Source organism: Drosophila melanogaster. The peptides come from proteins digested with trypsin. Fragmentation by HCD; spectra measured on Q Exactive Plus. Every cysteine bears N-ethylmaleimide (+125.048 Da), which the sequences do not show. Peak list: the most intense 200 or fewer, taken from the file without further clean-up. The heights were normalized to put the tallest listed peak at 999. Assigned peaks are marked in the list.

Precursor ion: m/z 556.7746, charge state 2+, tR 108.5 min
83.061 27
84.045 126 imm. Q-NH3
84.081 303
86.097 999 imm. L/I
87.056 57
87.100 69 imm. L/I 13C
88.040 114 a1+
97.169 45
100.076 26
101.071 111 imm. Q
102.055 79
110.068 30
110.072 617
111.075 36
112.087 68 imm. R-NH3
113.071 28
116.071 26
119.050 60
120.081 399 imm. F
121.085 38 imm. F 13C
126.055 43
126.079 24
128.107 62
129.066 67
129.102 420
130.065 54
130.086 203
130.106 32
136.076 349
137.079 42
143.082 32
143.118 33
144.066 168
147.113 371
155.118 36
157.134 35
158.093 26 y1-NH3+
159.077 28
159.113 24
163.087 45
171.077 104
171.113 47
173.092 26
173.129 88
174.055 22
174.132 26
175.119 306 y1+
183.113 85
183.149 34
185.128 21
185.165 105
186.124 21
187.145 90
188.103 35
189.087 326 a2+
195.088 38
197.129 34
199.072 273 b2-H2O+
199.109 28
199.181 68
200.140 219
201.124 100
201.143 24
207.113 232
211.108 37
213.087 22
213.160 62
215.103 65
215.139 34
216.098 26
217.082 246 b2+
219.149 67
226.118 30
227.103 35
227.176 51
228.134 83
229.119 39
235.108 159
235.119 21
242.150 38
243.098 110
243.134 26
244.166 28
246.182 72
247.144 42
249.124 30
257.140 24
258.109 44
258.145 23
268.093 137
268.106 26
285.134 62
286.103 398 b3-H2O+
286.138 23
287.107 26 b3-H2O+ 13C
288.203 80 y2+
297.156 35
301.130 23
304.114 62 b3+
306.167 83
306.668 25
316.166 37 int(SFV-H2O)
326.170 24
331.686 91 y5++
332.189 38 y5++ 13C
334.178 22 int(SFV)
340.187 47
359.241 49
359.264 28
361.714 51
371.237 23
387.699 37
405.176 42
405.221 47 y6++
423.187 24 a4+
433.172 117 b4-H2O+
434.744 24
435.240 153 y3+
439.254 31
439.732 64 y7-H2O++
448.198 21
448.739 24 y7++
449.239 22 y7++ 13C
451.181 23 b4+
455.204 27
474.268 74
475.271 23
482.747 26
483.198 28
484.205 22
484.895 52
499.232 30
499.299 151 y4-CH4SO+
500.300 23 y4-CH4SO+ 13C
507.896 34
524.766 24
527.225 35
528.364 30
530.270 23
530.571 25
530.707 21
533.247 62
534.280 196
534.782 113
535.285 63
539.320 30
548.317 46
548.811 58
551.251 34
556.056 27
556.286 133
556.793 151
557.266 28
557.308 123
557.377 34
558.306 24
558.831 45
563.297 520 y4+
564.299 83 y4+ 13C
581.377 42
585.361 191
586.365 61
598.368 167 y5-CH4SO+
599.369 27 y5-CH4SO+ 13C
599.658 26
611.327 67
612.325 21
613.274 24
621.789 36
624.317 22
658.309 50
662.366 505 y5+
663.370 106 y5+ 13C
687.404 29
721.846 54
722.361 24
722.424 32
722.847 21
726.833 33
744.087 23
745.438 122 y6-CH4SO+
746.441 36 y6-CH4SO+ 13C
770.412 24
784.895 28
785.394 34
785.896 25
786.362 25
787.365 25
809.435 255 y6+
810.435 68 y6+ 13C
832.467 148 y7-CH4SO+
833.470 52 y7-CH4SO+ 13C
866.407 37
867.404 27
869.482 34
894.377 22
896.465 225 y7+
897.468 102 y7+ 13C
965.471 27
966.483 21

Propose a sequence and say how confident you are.
DTSFVQM[Oxidation]LR
Probability: 99%
Not ruled out: nothing close

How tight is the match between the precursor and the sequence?
Referenced to the computed m/z of 556.7739, the error is +1.3 ppm.

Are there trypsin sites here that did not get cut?
None were missed.